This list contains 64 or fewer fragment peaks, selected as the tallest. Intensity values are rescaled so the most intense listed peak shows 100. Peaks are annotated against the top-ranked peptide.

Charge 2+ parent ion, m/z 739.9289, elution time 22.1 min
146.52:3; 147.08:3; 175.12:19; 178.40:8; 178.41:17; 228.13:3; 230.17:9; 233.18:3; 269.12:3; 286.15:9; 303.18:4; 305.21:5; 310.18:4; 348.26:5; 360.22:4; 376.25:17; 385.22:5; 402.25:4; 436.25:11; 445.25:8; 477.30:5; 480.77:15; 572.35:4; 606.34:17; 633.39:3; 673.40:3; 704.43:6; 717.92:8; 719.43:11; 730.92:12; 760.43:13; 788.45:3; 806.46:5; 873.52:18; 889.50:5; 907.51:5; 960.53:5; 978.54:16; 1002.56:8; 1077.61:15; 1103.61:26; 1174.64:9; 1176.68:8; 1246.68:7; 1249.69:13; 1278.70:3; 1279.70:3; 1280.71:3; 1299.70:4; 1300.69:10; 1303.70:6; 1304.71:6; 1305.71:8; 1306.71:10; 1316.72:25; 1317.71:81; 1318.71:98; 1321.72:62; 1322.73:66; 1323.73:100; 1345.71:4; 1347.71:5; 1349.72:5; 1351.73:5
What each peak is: {"175.12": "y1", "286.15": "y2-17", "303.18": "y2", "305.21": "tag ion", "348.26": "a1", "376.25": "b1", "385.22": "y3-17", "402.25": "y3", "477.30": "b2", "572.35": "y5", "606.34": "b3", "673.40": "y6", "719.43": "b4", "730.92": "prec-18^2", "760.43": "y7", "788.45": "b5-18", "806.46": "b5", "873.52": "y8", "889.50": "b6-18", "907.51": "b6", "960.53": "b7-18", "978.54": "b7", "1002.56": "y9", "1077.61": "b8", "1103.61": "y10", "1176.68": "b9"}
Peptide candidates:
1. (tmtpro)-ATEISTAVVQR	high
Modified residues: a TMTpro tag on the N-terminus
Chemical formula: C57[13C]7H112N16[15N]2O21
Share of listed intensity explained: 28%
Bond coverage: 10 of 10
Protein match: Formin-binding protein 4 (FNBP4, Q8N3X1)
Protein positions: 793-803
Protein's organism: Homo sapiens
Stretches of unproven order: none

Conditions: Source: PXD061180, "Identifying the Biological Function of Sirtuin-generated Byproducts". The sample under study is from Homo sapiens. Sample details: strain: HCT116; material: cell lysate; extract: soluble fraction after 48-58 °C heat gradient; multiplexed treatments: water control, O-acetyl-ADP-ribose, ADP-ribose, nicotinamide, NAD, AMP (1 mM each). Enzyme: trypsin. Spectra were acquired by HCD fragmentation; the instrument was Orbitrap Fusion Lumos.